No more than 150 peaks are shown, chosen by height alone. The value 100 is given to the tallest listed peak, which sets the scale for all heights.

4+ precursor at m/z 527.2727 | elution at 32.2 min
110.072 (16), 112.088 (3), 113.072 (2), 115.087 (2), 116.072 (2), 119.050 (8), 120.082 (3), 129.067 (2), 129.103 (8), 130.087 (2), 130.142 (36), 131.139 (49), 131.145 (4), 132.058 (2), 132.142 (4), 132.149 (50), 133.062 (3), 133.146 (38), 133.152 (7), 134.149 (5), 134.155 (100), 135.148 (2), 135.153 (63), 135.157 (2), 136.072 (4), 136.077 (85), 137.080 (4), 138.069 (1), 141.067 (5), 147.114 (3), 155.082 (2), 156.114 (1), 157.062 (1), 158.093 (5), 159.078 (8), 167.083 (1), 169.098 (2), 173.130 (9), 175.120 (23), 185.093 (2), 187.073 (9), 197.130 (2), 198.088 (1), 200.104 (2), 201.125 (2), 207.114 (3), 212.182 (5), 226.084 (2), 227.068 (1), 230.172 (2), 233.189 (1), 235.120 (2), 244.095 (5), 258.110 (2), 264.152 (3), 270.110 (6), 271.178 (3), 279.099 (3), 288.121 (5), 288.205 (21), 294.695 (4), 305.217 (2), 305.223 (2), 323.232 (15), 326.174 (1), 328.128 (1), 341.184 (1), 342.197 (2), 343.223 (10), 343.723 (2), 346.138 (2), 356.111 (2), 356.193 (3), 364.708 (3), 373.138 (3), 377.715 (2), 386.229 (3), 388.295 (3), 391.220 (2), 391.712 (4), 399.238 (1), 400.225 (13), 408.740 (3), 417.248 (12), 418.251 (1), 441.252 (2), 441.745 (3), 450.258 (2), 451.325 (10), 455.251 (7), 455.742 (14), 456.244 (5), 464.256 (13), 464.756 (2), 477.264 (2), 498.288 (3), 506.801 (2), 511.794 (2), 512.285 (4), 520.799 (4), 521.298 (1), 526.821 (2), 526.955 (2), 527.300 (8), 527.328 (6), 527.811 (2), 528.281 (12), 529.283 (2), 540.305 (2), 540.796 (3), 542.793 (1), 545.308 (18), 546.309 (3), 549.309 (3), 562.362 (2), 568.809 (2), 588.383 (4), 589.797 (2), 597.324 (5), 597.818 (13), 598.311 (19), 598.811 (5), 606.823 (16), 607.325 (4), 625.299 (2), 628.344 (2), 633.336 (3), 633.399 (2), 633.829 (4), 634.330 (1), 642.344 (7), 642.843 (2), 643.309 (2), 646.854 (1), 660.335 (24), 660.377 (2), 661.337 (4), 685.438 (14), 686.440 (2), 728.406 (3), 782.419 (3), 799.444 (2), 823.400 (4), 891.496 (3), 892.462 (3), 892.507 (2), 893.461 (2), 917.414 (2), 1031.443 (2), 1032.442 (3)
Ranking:
1. (+304.21)-QASHAQLGDAYDQEIR (prob. 99%)
Elemental formula: C83[13C]7H141N25[15N]2O31
Calculated mass: 2105.0462 Da
Error: +7.3 ppm
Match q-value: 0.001
Protein: Neurofilament medium polypeptide (Nefm, P08553)
Residues: 138-153
Organism: Mus musculus
Peaks accounted for:
175.12: y1
288.21: y2
417.25: y3
545.31: y4
660.34: y5
823.40: y6
728.41: b4
364.71: b4²⁺
799.44: b5
400.23: b5²⁺
464.26: b6²⁺
520.80: b7²⁺
549.31: b8²⁺
606.82: b9²⁺
642.34: b10²⁺
158.09: y1-NH3
271.18: y2-NH3
399.24: y3-H2O
527.30: y4-H2O
264.15: y4-H2O²⁺
643.31: y5-NH3
356.19: b4-NH3²⁺
782.42: b5-NH3
391.22: b5-H2O²⁺
391.71: b5-NH3²⁺
455.25: b6-H2O²⁺
455.74: b6-NH3²⁺
511.79: b7-H2O²⁺
512.29: b7-NH3²⁺
540.31: b8-H2O²⁺
540.80: b8-NH3²⁺
597.82: b9-H2O²⁺
598.31: b9-NH3²⁺
633.34: b10-H2O²⁺
633.83: b10-NH3²⁺
141.07: AS-H2O internal
159.08: AS internal
187.07: DA internal
200.10: AQ internal
244.10: DQ internal
258.11: QE internal
279.10: YD internal
373.14: DQE internal
110.07: imm H
112.09: imm R-NH3
136.08: imm Y
305.22: intact tag
130.14: tag reporter
131.14: tag reporter
131.15: tag reporter
132.14: tag reporter
132.15: tag reporter
133.15: tag reporter
133.15: tag reporter
134.15: tag reporter
134.16: tag reporter
135.15: tag reporter
135.15: tag reporter
135.16: tag reporter
137.08: imm Y 13C
418.25: y3 13C
456.24: b6-NH3²⁺ 13C
464.76: b6²⁺ 13C
521.30: b7²⁺ 13C
546.31: y4 13C
598.81: b9-NH3²⁺ 13C
607.33: b9²⁺ 13C
634.33: b10-NH3²⁺ 13C
642.84: b10²⁺ 13C
661.34: y5 13C

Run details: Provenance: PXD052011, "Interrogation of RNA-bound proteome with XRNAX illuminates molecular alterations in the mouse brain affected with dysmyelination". Sample origin: Mus musculus. Recorded for this sample: material: whole brain. Enzymatic digestion was performed using trypsin. MS2 spectra: HCD, acquired on Q Exactive HF-X.